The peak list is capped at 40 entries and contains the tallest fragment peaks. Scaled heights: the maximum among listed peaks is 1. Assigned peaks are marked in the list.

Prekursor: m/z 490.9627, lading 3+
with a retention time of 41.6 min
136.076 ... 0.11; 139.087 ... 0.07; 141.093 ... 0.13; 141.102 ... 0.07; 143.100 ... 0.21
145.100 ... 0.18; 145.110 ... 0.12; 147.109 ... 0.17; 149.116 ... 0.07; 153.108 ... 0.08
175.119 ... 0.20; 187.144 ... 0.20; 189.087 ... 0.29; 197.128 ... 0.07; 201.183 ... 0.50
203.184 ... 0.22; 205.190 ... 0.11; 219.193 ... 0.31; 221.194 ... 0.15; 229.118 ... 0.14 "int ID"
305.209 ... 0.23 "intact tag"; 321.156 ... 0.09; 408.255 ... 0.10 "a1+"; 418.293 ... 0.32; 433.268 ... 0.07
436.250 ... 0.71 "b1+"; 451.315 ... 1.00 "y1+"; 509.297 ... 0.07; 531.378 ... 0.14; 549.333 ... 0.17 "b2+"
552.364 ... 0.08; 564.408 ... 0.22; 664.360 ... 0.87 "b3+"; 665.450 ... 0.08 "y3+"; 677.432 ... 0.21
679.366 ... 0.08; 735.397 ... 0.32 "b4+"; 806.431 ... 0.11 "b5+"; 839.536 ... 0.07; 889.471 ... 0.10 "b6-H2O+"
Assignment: [+304.2054]-MIDAATLK[+304.2054] (99%)
Elemental formula: C51[13C]14H115N15[15N]2O18S | Calculated mass: 1469.8737 Da | Backbone bonds with an ion: 6 of 7 | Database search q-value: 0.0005 | Order taken from the database: T6-L7

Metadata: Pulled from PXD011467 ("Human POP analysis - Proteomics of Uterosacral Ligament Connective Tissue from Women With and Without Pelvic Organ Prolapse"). The sample is from Homo sapiens. Experimental condition: material: uterosacral ligament connective tissue. Peptides were generated by digestion with trypsin. Instrument: Q Exactive.